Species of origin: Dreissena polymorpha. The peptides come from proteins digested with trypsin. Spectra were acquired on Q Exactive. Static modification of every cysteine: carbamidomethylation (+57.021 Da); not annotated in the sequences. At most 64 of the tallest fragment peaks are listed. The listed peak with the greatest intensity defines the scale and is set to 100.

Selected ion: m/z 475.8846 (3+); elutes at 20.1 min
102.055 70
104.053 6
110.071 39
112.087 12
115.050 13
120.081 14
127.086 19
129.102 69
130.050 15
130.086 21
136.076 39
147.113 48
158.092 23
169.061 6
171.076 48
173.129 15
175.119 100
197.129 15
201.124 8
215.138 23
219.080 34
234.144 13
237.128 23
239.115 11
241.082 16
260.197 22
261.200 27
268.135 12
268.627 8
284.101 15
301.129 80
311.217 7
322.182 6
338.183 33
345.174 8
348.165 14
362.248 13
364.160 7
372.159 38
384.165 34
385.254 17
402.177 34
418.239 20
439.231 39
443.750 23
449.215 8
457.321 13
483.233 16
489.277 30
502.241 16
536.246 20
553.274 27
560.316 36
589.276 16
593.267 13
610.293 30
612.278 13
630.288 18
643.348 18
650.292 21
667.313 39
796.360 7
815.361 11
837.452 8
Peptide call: YHTVEEGGNTYR
Conf.: very strong, 99%
Modified residues: none | Elemental formula: C61H88N18O22 | Calculated monoisotopic mass: 1424.6321 Da | Precursor mass error: -0.1 ppm | Share of listed intensity explained: 51% | From protein: Transmembrane 9 superfamily member (DPMN_057215, A0A9D4CU10) | Taxon: Dreissena polymorpha
Fragment annotation: 102.055 is imm. E, 110.071 is imm. H, 112.087 is imm. R-NH3, 115.050 is internal GG, 136.076 is imm. Y, 158.092 is y(1)-NH3, 173.129 is internal TV-CO, 175.119 is y(1), 201.124 is internal TV, 239.115 is internal HT, 268.135 is y(4)-H2O²⁺, 268.627 is y(4)-NH3²⁺, 301.129 is b(2), 338.183 is y(2), 384.165 is b(3)-H2O, 402.177 is b(3), 439.231 is y(3), 483.233 is b(4)-H2O, 536.246 is y(4)-NH3, 553.274 is y(4), 593.267 is y(5)-NH3, 610.293 is y(5), 612.278 is b(5)-H2O, 630.288 is b(5), 650.292 is y(6)-NH3, 667.313 is y(6), 796.360 is y(7)